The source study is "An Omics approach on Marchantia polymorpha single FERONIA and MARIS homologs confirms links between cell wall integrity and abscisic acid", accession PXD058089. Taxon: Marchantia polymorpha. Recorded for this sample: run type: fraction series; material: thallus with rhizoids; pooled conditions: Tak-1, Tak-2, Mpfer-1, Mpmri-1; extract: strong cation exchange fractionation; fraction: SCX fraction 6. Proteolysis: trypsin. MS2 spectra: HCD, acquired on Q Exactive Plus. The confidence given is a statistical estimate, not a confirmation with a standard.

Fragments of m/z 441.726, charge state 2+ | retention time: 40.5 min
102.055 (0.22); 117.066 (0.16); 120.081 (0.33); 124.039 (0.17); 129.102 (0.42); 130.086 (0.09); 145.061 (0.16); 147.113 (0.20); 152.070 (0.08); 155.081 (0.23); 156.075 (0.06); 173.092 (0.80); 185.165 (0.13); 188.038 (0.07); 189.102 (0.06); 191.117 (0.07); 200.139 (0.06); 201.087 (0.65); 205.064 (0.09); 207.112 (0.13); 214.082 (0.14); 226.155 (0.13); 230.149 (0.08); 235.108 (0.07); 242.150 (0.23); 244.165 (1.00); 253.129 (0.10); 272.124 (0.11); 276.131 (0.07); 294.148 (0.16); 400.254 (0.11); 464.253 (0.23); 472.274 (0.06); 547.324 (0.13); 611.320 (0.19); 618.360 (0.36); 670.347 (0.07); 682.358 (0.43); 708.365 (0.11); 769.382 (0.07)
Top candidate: AEAFGLM[Oxidation]K - 90%
PTMs: oxidation on M7
Molecular formula: C39H63N9O12S
Theoretical neutral mass: 881.4317 Da
Bonds covered: 5 of 7
Peaks accounted for:
102.055 (0.22) [immonium E]; 117.066 (0.16) [n/a]; 120.081 (0.33) [immonium F]; 124.039 (0.17) [n/a]; 129.102 (0.42) [y1-H2O]; 130.086 (0.09) [y1-NH3]; 145.061 (0.16) [n/a]; 147.113 (0.20) [y1]; 152.070 (0.08) [n/a]; 155.081 (0.23) [n/a]; 156.075 (0.06) [n/a]; 173.092 (0.80) [a2]; 185.165 (0.13) [n/a]; 188.038 (0.07) [n/a]; 189.102 (0.06) [n/a]; 191.117 (0.07) [n/a]; 200.139 (0.06) [n/a]; 201.087 (0.65) [b2]; 205.064 (0.09) [n/a]; 207.112 (0.13) [n/a]; 214.082 (0.14) [n/a]; 226.155 (0.13) [n/a]; 230.149 (0.08) [y2-CH4SO]; 235.108 (0.07) [n/a]; 242.150 (0.23) [n/a]; 244.165 (1.00) [n/a]; 253.129 (0.10) [n/a]; 272.124 (0.11) [b3]; 276.131 (0.07) [n/a]; 294.148 (0.16) [y2]; 400.254 (0.11) [y4-CH4SO]; 464.253 (0.23) [y4]; 472.274 (0.06) [n/a]; 547.324 (0.13) [y5-CH4SO]; 611.320 (0.19) [y5]; 618.360 (0.36) [y6-CH4SO]; 670.347 (0.07) [n/a]; 682.358 (0.43) [y6]; 708.365 (0.11) [n/a]; 769.382 (0.07) [n/a]